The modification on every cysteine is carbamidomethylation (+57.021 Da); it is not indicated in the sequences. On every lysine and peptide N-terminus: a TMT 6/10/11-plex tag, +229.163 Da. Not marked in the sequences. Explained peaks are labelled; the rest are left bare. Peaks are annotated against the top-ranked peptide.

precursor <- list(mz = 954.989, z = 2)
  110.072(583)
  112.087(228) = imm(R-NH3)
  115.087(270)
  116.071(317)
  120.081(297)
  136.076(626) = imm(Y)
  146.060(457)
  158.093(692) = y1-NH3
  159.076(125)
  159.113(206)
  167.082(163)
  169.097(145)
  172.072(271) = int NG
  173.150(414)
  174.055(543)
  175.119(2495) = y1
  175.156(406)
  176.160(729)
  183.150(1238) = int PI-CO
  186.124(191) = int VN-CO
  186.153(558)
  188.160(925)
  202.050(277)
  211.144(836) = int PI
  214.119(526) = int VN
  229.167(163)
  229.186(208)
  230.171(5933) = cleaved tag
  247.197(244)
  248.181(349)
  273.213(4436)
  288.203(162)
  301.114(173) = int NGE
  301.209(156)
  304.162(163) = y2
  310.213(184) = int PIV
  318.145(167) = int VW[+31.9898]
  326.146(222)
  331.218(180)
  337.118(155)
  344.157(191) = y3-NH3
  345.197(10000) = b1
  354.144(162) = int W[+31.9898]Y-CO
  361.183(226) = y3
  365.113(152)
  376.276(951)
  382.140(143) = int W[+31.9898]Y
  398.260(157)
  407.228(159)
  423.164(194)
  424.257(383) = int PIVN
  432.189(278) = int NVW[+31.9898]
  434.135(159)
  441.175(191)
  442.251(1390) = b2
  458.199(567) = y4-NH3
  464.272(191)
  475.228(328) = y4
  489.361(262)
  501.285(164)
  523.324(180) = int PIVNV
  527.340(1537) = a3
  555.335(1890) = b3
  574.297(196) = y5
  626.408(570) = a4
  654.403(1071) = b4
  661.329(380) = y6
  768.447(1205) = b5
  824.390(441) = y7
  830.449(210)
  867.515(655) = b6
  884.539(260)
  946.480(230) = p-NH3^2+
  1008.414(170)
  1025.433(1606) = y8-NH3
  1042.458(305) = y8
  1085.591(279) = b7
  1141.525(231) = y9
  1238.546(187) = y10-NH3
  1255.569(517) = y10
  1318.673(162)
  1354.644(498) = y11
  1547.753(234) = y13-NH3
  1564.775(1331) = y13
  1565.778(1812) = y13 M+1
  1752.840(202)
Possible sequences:
  DPIVNVW[+31.9898]YSVNGER - 0.90
Molecular formula: C82[13C]4H130N21[15N]O27
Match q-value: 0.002
Protein's organism: Mus musculus

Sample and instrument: The material is from Mus musculus. Experimental condition: strain: C57BL/6 background; material: tibialis anterior muscle; health: mixed: healthy and Duchenne muscular dystrophy models; time: 16 weeks of age; multiplexed genotypes: wild type, mdx, mdx52 (3 mice each); fraction: IEF fraction 33. Proteins were proteolysed with trypsin. The mass spectrometer used was Q Exactive, with HCD as the fragmentation method.